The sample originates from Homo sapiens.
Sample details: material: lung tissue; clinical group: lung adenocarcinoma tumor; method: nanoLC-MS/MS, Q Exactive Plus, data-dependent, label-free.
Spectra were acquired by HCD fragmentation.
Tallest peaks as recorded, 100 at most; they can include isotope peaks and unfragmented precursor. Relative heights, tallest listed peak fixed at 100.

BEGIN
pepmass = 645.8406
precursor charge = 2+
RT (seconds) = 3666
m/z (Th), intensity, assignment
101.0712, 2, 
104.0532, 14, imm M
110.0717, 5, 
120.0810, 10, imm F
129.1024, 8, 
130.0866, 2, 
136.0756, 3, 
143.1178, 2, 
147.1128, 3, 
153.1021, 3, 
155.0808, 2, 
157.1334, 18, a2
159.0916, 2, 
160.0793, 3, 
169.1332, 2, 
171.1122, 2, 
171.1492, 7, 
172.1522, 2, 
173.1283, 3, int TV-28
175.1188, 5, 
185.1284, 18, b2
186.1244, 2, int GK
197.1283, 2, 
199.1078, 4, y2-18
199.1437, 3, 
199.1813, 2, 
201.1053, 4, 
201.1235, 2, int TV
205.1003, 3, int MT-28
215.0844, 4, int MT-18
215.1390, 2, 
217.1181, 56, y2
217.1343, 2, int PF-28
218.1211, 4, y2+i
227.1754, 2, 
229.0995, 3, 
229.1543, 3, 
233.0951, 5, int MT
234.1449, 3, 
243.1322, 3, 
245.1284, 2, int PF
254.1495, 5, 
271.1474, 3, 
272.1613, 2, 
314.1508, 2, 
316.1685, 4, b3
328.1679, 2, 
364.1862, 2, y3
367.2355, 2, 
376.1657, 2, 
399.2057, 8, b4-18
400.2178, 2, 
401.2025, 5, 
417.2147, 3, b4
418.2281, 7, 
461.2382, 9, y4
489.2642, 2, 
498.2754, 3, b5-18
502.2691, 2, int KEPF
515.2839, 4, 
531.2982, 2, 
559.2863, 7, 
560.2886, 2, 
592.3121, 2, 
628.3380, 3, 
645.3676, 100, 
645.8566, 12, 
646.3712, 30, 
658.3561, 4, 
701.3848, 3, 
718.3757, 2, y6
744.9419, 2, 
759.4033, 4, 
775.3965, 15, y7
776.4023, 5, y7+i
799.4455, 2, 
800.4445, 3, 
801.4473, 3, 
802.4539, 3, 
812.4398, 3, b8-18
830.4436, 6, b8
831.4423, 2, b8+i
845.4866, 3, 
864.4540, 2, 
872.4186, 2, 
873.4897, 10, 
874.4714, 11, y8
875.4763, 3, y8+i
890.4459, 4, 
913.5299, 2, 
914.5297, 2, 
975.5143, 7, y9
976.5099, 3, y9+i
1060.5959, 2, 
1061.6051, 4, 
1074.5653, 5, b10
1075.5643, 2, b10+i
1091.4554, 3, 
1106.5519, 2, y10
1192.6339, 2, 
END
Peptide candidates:
#1 ALMTVGKEPFPT, near certain, 99%
Chemical formula: C59H95N13O17S; Theoretical neutral mass: 1289.6690 Da; Intensity explained: 43%; Bonds covered: 8 of 11; Taxon: Homo sapiens; Precursor neutral mass: 1289.667 Da; Residues whose order the peaks leave open: A1-L2, K7-E8, P11-T12